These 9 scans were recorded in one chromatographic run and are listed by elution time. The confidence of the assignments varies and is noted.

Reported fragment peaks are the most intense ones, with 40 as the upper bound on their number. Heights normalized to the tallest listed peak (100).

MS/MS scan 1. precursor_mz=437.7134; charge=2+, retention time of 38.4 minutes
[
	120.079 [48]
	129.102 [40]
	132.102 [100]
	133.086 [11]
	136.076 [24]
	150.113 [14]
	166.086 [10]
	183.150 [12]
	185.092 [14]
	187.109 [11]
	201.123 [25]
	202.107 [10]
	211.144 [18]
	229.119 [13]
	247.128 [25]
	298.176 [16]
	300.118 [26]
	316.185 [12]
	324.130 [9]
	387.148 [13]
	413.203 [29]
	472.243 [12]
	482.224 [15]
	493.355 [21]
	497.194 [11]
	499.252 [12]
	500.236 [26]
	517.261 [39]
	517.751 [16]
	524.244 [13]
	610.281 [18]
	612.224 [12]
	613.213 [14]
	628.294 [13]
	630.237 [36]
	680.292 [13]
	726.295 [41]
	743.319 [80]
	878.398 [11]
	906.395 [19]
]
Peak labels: 132.102 = y1 +L, 247.128 = y2 +D, 211.144 = b2 +LP, 298.176 = b3 +S, 413.203 = b4 +D, 500.236 = b5 +S, 628.294 = b6 +Q, 743.319 = b7 +D, 229.119 = y2-18, 482.224 = b5-18, 610.281 = b6-18, 726.295 = b7-17, 183.150 = a2, 472.243 = a5, 185.092 = int(PS), 300.118 = int(PSD), 387.148 = int(PSDS), 630.237 = int(PSDSQD)
Hits:
* LPSDSQDL	80%
Observed mass: 873.412 Da

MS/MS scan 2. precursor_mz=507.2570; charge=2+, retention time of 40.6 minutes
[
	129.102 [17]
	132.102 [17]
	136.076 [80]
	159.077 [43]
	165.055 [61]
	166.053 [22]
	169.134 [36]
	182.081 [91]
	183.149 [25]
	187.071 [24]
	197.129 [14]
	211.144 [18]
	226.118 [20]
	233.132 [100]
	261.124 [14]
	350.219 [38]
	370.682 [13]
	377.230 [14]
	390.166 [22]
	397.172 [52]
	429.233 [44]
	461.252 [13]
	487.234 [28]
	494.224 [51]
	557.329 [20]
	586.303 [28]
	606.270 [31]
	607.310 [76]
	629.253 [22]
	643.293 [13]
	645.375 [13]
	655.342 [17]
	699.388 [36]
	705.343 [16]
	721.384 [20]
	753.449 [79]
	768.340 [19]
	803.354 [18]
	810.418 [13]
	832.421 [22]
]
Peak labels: 166.053 = y1 +M[Oxidation], 487.234 = y4 +HIA, 586.303 = y5 +V, 699.388 = y6 +I, 187.071 = b2 +DA, 810.418 = y7-17, 159.077 = a2
Hits:
* DAQIVHIAM[Oxidation]	90%
Molecular formula: C43H72N12O14S | Cleavages seen: 5 of 8 | Protein match: Roquin-2 (RC3H2, Q9HBD1) | Position in protein: 281-289 | Taxon: Homo sapiens | Observed mass: 1012.499 Da

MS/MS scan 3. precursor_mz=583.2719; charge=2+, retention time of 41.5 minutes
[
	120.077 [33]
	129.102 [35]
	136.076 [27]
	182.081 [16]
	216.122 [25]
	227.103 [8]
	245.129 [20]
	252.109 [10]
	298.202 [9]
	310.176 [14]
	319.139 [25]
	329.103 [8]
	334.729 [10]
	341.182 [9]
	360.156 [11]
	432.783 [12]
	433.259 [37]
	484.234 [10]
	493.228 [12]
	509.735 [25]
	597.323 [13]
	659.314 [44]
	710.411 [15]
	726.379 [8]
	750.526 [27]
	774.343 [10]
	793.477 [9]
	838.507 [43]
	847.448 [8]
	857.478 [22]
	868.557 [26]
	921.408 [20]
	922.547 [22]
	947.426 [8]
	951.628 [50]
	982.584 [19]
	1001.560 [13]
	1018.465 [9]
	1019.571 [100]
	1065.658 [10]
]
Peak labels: 182.081 = y1 +Y, 319.139 = y2 +H, 659.314 = y5 +PDK, 774.343 = y6 +D, 921.408 = y7 +F, 1018.465 = y8 +P, 509.735 = y8^2, 245.129 = b2 +FP, 341.182 = int(PDK), 360.156 = int(PFD), 136.076 = immonium Y
Hits:
* FPFDPDKHY	99%
Molecular formula: C57H72N12O15 | Cleavages seen: 6 of 8 | Protein match: 1-phosphatidylinositol 3-phosphate 5-kinase (PIKFYVE, Q9Y2I7) | Position in protein: 1642-1650 | Taxon: Homo sapiens | Observed mass: 1164.529 Da

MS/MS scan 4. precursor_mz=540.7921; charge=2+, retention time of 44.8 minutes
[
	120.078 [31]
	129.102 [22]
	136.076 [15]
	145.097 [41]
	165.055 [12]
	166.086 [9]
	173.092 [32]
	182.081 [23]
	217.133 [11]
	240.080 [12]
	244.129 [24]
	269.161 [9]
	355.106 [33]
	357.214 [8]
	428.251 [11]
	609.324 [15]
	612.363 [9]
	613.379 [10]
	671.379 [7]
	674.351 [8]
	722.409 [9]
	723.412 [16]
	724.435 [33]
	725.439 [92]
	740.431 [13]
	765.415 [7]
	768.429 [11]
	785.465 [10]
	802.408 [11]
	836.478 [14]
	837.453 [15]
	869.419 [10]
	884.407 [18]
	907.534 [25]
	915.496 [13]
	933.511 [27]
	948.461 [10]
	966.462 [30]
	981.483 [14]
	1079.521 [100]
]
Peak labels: 166.086 = y1 +F, 837.453 = y8, 173.092 = b2 +TA, 244.129 = b3 +A, 357.214 = b4 +L, 671.379 = b8, 802.408 = b9 +M, 915.496 = b10 +L, 145.097 = a2
Hits:
* TAALSGGLMLF	90%
Molecular formula: C49H81N11O14S | Cleavages seen: 6 of 10 | Protein match: Pecanex-like protein 4 (PCNX4, Q63HM2) | Position in protein: 72-82 | Taxon: Homo sapiens | Observed mass: 1079.570 Da

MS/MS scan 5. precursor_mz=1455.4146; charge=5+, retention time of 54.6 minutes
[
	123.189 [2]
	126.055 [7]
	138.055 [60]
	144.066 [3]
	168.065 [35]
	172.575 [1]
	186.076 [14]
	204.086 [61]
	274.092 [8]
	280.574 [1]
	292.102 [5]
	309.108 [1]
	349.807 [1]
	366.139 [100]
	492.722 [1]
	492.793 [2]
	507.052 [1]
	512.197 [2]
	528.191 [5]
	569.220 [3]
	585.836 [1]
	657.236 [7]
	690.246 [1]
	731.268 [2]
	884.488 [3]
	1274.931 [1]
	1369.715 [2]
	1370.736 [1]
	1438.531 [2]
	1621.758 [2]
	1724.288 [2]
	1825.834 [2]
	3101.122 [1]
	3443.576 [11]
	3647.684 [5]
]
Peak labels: nothing assigned
Hits: unidentified
Observed mass: 7272.037 Da

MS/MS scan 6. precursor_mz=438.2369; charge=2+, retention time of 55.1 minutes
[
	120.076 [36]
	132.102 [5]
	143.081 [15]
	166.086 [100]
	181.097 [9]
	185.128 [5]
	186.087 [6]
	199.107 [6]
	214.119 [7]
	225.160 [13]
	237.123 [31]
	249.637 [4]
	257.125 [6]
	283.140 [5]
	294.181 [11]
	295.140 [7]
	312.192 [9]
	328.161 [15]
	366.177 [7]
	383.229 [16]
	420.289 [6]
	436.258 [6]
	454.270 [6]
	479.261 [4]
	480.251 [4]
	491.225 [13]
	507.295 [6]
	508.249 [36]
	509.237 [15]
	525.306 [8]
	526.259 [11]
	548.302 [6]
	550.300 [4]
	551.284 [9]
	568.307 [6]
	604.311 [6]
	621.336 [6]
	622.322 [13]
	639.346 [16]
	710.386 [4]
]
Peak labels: 166.086 = y1 +F, 237.123 = y2 +A, 548.302 = y5 +PTL, 143.081 = b2 +AA, 214.119 = b3 +A, 328.161 = b4 +N, 526.259 = b6 +PT, 639.346 = b7 +L, 710.386 = b8 +A, 508.249 = b6-18, 509.237 = b6-17, 621.336 = b7-18, 622.322 = b7-17, 181.097 = int(PT-18), 185.128 = int(LA), 186.087 = int(AN), 199.107 = int(PT), 257.125 = int(AAN), 283.140 = int(ANP), 294.181 = int(PTL-18), 312.192 = int(PTL), 383.229 = int(PTLA)
Hits:
* AAANPTLAF	90%
Molecular formula: C40H62N10O12 | Cleavages seen: 6 of 8 | Protein match: Pumilio homolog 2 (PUM2, Q8TB72) | Position in protein: 413-421 | Taxon: Homo sapiens | Observed mass: 874.459 Da

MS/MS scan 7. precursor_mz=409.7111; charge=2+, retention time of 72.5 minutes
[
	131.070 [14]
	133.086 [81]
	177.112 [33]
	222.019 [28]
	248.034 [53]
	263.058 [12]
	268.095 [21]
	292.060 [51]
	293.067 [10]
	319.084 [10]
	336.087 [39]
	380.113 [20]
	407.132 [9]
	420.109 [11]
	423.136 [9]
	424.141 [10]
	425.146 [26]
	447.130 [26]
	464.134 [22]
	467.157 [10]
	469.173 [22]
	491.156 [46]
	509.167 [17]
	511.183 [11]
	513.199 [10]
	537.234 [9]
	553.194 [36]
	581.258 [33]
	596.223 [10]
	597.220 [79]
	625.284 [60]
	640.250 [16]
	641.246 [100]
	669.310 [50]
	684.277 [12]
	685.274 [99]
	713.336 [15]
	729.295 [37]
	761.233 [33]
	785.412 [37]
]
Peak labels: nothing assigned
Hits: no reliable match
Observed mass: 817.408 Da

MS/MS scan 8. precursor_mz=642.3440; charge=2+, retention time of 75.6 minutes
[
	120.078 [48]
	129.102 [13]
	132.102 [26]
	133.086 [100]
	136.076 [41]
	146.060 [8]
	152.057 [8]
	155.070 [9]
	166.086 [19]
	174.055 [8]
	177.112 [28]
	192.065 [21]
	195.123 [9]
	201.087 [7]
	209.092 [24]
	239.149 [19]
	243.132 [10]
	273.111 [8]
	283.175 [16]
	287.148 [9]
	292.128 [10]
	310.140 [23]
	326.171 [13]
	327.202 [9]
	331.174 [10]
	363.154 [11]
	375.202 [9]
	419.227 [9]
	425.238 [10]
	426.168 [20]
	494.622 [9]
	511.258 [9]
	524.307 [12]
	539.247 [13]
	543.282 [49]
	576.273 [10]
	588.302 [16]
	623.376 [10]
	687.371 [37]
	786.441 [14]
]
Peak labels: nothing assigned
Hits: no confident match
Observed mass: 1282.673 Da

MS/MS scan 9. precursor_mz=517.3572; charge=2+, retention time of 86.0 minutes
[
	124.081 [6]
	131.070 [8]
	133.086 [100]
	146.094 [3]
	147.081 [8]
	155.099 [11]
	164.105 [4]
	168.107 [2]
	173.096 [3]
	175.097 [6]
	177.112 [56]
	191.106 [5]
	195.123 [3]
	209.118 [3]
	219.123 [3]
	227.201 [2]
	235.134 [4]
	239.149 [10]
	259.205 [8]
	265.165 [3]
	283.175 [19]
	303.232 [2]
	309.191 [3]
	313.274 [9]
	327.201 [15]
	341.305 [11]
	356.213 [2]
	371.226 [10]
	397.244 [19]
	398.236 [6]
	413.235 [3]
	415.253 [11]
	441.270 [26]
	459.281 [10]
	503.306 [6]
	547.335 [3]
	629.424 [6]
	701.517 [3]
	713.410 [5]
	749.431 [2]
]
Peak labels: nothing assigned
Hits: not identified
Observed mass: 1032.700 Da

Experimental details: This one is from Homo sapiens. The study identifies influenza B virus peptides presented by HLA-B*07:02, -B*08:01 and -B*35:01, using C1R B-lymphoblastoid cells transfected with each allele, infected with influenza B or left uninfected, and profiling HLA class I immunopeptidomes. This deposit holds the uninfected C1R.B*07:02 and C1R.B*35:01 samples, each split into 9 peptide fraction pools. Experimental condition: strain: C1R.B*35:01; material: B-lymphoblastoid cells; genotype: transfected with HLA-B*35:01; treatment: uninfected; extract: HLA class I peptides immunopurified with W6/32 antibody; fraction: pool 9. Protease digestion: not performed. The instrument was Q Exactive.